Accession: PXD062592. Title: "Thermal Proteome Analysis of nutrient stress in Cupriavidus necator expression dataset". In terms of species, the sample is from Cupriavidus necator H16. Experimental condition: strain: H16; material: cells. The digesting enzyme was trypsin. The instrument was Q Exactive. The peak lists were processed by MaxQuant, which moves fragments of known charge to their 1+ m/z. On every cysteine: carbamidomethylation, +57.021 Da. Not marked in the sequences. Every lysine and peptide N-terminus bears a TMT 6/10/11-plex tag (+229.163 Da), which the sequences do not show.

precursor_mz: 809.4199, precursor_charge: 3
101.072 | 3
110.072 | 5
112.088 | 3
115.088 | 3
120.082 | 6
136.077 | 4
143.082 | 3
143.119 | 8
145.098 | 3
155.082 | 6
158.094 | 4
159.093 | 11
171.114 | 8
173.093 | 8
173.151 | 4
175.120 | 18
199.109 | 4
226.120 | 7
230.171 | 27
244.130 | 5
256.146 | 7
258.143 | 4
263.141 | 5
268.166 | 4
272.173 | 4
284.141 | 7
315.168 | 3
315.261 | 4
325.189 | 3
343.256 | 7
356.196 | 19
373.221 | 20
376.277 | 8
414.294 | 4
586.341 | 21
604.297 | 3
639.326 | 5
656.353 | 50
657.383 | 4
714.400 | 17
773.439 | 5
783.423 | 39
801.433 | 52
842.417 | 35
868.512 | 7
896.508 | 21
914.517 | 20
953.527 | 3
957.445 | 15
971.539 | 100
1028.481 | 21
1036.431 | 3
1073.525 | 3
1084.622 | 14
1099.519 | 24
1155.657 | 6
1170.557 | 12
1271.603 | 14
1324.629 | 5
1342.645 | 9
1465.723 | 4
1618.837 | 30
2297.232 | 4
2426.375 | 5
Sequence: IAGDAGSLGIATAAADGEPWPTR [very strong]
Precursor error: -2.5 ppm
Backbone bonds with an ion: 18 of 22
Species: Cupriavidus necator
Residues the ladder does not order: G3-D4, G17-E18, P19-W20, P21-T22
Annotated peaks:
101.072 | 3 unknown
110.072 | 5 unknown
112.088 | 3 immonium R-NH3
115.088 | 3 int(AA-CO)
120.082 | 6 unknown
136.077 | 4 unknown
143.082 | 3 int(AA)
143.119 | 8 int(LG-CO)
145.098 | 3 int(AT-CO)
155.082 | 6 int(AT-H2O)
158.094 | 4 y1-NH3
159.093 | 11 immonium W
171.114 | 8 int(LG)
173.093 | 8 int(AT)
173.151 | 4 unknown
175.120 | 18 y1
199.109 | 4 int(PT)
226.120 | 7 int(ATA-H2O)
230.171 | 27 intact tag
244.130 | 5 int(ATA)
256.146 | 7 int(PW-CO)
258.143 | 4 unknown
263.141 | 5 unknown
268.166 | 4 unknown
272.173 | 4 unknown
284.141 | 7 int(PW)
315.168 | 3 int(GSLG)
315.261 | 4 a1
325.189 | 3 unknown
343.256 | 7 b1
356.196 | 19 y3-NH3
373.221 | 20 y3
376.277 | 8 unknown
414.294 | 4 b2
586.341 | 21 b4
604.297 | 3 unknown
639.326 | 5 y5-NH3
656.353 | 50 y5
657.383 | 4 b5
714.400 | 17 b6
773.439 | 5 a7
783.423 | 39 b7-H2O
801.433 | 52 b7
842.417 | 35 y7
868.512 | 7 unknown
896.508 | 21 b8-H2O
914.517 | 20 b8
953.527 | 3 b9-H2O
957.445 | 15 y8
971.539 | 100 b9
1028.481 | 21 y9
1036.431 | 3 unknown
1073.525 | 3 unknown
1084.622 | 14 b10
1099.519 | 24 y10
1155.657 | 6 b11
1170.557 | 12 y11
1271.603 | 14 y12
1324.629 | 5 y13-H2O
1342.645 | 9 y13
1465.723 | 4 unknown
1618.837 | 30 unknown
2297.232 | 4 unknown
2426.375 | 5 unknown